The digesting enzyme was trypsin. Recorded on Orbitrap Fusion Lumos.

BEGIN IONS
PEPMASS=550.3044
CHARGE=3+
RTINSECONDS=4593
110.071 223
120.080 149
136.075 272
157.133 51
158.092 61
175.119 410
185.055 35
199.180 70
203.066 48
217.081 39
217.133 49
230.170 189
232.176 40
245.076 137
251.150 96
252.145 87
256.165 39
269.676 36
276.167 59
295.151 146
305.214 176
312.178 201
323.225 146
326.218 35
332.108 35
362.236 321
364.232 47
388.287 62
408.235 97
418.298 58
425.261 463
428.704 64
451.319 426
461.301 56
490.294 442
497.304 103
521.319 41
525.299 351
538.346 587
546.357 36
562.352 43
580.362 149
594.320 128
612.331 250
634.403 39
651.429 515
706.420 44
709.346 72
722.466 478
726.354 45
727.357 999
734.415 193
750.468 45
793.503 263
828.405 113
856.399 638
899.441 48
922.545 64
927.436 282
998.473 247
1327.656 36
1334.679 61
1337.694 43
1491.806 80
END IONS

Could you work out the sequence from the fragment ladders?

The precursor at m/z 550.3044 with charge 3+ has a neutral mass of 1647.891 Da.

y ions: C-terminus first, starting mass water plus a proton (19.018):
y1 175.119: +156.101 = R
y2 312.178: +137.059 = H
y3 425.261: +113.083 = L/I
y4 538.346: +113.085 = L/I
y5 651.429: +113.083 = L/I
y6 722.466: +71.037 = A
y7 793.503: +71.037 = A
y8 922.545: +129.042 = E
Last y ion to MH+: 726.35 = a stretch of undetermined residues

b ladder as read from the N-terminus, with a proton (1.007) as the base:
b1 362.236: +361.229 = G with the terminal +304.21
b2 525.299: +163.063 = Y
b3 612.331: +87.032 = S
b4 727.357: +115.026 = D
b5 856.399: +129.042 = E
b6 927.436: +71.037 = A
b7 998.473: +71.037 = A

Record: peptide [TMTpro]-GYSDEAALILHR, matched; mass 1647.891 Da, calculated. The mass differences alone cannot distinguish L from I.

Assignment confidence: firm
Assigned peaks:
175.119 → y1
312.178 → y2
425.261 → y3
538.346 → y4
269.676 → y4++
651.429 → y5
326.218 → y5++
722.466 → y6
793.503 → y7
922.545 → y8
362.236 → b1
525.299 → b2
612.331 → b3
727.357 → b4
856.399 → b5
927.436 → b6
998.473 → b7
158.092 → y1-NH3
295.151 → y2-NH3
408.235 → y3-NH3
521.319 → y4-NH3
634.403 → y5-NH3
594.320 → b3-H2O
709.346 → b4-H2O
497.304 → a2
828.405 → a5
899.441 → a6
185.055 → internal SD-H2O
203.066 → internal SD
217.081 → internal DE-CO
245.076 → internal DE
251.150 → internal LH
256.165 → internal AAL
332.108 → internal SDE
364.232 → internal ILH
110.071 → Imm-H
136.075 → Imm-Y
305.214 → cleaved tag